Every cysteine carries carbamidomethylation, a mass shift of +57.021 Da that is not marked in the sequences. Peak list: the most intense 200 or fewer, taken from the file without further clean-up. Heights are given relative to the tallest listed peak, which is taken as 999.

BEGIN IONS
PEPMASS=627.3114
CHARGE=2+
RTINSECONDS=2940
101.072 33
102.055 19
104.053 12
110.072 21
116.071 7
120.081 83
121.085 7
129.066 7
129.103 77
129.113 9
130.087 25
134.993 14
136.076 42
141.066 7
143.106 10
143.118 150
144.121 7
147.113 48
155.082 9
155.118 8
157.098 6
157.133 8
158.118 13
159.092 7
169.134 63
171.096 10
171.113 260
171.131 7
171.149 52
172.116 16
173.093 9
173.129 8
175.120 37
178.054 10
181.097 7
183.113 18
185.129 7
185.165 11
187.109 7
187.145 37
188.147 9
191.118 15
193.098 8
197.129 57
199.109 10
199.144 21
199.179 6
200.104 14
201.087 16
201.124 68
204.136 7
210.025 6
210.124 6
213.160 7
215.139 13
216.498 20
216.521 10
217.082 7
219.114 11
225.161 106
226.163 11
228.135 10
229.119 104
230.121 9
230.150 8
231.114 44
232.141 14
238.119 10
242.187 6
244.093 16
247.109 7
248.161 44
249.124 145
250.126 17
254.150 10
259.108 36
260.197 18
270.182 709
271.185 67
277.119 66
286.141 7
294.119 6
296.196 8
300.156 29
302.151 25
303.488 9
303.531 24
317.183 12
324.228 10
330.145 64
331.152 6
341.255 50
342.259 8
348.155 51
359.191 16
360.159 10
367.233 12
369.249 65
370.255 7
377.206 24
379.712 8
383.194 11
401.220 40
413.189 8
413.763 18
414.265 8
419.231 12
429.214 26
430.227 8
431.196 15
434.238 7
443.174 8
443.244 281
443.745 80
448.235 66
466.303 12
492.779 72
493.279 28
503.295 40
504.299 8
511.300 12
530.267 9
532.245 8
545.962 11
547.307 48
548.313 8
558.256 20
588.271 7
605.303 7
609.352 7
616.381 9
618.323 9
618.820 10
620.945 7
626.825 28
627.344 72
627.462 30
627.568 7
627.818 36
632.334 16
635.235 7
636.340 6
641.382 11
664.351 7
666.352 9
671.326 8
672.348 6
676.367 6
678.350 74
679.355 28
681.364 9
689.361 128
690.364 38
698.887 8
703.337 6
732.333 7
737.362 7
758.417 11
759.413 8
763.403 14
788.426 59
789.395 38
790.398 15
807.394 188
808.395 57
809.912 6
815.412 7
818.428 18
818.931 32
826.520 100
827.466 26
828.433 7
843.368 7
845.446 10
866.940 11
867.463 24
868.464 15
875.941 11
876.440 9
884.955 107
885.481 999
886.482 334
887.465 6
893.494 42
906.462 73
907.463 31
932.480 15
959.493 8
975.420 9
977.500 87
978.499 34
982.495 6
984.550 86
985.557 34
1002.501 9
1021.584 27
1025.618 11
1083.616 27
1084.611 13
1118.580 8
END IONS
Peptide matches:
1. EFAVEMVAETK (99%)
PTMs: none | Monoisotopic mass: 1252.6009 Da | Error: +5.8 ppm | Share of listed intensity explained: 20% | Precursor neutral mass: 1252.608 Da
Ions assigned: 147.11 y1 | 248.16 y2 | 377.21 y3 | 547.31 y5 | 678.35 y6 | 807.39 y7 | 906.46 y8 | 977.50 y9 | 277.12 b2 | 348.16 b3 | 129.10 y1-H2O | 130.09 y1-NH3 | 230.15 y2-H2O | 359.19 y3-H2O | 430.23 y4-H2O | 959.49 y9-H2O | 259.11 b2-H2O | 330.15 b3-H2O | 429.21 b4-H2O | 558.26 b5-H2O | 102.06 a1 | 249.12 a2 | 300.16 int(AVE) | 360.16 int(VEM) | 431.20 int(AVEM) | 104.05 imm. M | 120.08 imm. F | 121.09 imm. F M+1 | 250.13 a2 M+1 | 548.31 y5 M+1 | 679.36 y6 M+1 | 808.40 y7 M+1 | 907.46 y8 M+1 | 978.50 y9 M+1

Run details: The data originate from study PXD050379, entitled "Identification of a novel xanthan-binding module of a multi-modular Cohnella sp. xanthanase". Species: Cohnella sp. Sample conditions: strain: 56 VKM B-36720; genome: JAZDQE000000000; material: culture supernatant (secretome); extract: in-gel tryptic digest. enzyme=trypsin. MS instrument: Q Exactive HF | fragmentation: HCD.